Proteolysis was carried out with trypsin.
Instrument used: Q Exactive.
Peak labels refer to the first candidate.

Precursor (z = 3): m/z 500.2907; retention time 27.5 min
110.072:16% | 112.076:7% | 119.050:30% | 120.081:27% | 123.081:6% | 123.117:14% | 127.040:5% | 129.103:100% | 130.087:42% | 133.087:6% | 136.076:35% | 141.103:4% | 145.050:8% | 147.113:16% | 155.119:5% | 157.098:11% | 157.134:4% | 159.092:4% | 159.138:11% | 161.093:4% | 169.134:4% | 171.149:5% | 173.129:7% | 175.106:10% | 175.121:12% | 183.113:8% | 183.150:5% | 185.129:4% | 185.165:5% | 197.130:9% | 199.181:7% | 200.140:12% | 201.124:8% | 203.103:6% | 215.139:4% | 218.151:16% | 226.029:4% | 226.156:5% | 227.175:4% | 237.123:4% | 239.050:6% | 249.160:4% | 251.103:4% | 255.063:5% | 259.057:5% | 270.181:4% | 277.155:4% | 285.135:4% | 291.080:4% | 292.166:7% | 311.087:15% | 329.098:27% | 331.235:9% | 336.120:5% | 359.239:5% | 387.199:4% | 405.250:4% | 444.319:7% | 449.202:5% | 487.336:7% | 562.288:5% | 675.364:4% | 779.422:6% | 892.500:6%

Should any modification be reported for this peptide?
None.

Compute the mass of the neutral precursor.
It is 1497.850 Da, since (m/z − 1.00728) × 3 gives that value.

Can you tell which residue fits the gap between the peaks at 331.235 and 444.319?
A gap of 113.084 fits leucine or isoleucine (L/I), residue mass 113.084.

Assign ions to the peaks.
y1-H2O	129.103
y1-NH3	130.087
Imm-Y	136.076
y1	147.113
a2	175.106
y2-H2O	200.140
y2-NH3	201.124
b2	203.103
y2	218.151
y3	331.235
int. GDY	336.120
int. YKL	405.250
y4	444.319
int. LGDY	449.202

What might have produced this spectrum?
TTYKLLGDYLIAK
Match confidence: almost certain, 99%
Runners-up: nothing close